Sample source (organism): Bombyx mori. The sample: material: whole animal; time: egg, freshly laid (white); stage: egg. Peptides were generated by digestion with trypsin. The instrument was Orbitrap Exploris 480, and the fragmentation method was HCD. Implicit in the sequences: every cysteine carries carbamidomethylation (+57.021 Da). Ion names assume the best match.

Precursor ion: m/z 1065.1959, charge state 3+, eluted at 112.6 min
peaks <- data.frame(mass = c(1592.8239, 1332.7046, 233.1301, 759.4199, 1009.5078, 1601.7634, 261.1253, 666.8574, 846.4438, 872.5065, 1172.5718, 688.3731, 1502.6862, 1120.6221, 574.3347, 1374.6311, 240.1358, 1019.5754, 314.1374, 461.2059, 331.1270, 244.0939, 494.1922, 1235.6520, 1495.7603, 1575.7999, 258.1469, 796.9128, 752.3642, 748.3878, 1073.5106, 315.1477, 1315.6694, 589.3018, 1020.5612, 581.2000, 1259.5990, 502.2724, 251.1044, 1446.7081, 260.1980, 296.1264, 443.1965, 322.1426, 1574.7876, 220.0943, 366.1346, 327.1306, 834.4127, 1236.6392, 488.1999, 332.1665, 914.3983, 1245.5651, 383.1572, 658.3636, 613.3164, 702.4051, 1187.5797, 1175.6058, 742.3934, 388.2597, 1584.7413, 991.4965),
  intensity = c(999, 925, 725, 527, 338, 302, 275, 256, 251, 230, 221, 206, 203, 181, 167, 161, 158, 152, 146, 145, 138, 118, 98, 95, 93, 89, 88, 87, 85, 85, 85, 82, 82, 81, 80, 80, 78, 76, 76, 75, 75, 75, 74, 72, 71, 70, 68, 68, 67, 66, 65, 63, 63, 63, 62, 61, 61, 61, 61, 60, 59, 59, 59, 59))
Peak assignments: 260.1980: y2 | 388.2597: y3 | 574.3347: y4 | 702.4051: y5 | 759.4199: y6 | 872.5065: y7 | 1019.5754: y8 | 1120.6221: y9 | 1235.6520: y10 | 1332.7046: y11 | 666.8574: y11++ | 1495.7603: y12 | 748.3878: y12++ | 1592.8239: y13 | 796.9128: y13++ | 258.1469: b2 | 502.2724: b4 | 589.3018: b5 | 688.3731: b6 | 846.4438: b8 | 1009.5078: b9 | 1172.5718: b10 | 1259.5990: b11 | 1374.6311: b12 | 1502.6862: b13 | 1601.7634: b14 | 742.3934: y6-NH3 | 1315.6694: y11-NH3 | 1575.7999: y13-NH3 | 240.1358: b2-H2O | 991.4965: b9-H2O | 1584.7413: b14-NH3 | 233.1301: int PY-CO | 244.0939: int DQ | 251.1044: int YS | 261.1253: int PY | 296.1264: int PDT-H2O | 314.1374: int PDT | 315.1477: int QW | 322.1426: int SAY | 331.1270: int SDQ | 366.1346: int YSD | 461.2059: int EPFS | 494.1922: int YSDQ
ID: KEPFSVSAYYSDQVPYPDTFIGQWQIK
P(correct): 99%
Mods: none; Chemical formula: C151H213N33O44; Error: +6.7 ppm; Protein match: 97 kDa heat shock protein (101745384, A0A8R2C6R9); Protein's organism: Bombyx mori; Precursor neutral mass: 3192.566 Da